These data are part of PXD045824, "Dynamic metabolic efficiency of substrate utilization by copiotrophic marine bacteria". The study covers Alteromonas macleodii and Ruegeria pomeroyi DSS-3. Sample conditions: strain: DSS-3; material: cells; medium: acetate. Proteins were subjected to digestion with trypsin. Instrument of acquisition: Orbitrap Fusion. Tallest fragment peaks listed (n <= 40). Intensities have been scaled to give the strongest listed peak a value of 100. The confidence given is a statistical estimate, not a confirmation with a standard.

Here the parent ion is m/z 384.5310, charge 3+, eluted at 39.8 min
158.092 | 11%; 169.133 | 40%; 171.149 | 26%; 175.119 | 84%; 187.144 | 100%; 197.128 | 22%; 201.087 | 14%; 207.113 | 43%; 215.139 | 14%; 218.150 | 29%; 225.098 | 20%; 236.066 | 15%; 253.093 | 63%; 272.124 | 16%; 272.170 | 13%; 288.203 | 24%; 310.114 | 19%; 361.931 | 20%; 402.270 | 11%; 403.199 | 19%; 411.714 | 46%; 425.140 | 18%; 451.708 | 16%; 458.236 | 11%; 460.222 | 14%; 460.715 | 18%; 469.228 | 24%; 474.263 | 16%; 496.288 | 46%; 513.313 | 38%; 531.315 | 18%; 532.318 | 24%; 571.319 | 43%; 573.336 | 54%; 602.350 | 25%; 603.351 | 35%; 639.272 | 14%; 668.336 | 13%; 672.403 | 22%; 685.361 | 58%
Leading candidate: TLDHGDQPLR 99%
PTMs: none
Mass error: -1.7 ppm
Intensity explained: 58%
Cleavages seen: 6 of 9
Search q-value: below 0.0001
From protein: Hedgehog/Intein (Hint) domain-containing protein (SPO2161, Q5LRG7)
Residues: 189-198
Organism: Ruegeria pomeroyi
Neutral mass: 1150.571 Da
Annotated peaks:
158.092	y1-NH3
175.119	y1
187.144	a2
197.128	b2-H2O
215.139	b2
225.098	DH-CO internal
253.093	DH internal
288.203	y2
310.114	DHG internal
403.199	y7-NH3 2+
411.714	y7 2+
425.140	DHGD internal
460.222	y8-H2O 2+
460.715	y8-NH3 2+
469.228	y8 2+
496.288	y4-NH3
513.313	y4
639.272	b6
668.336	y6-NH3
685.361	y6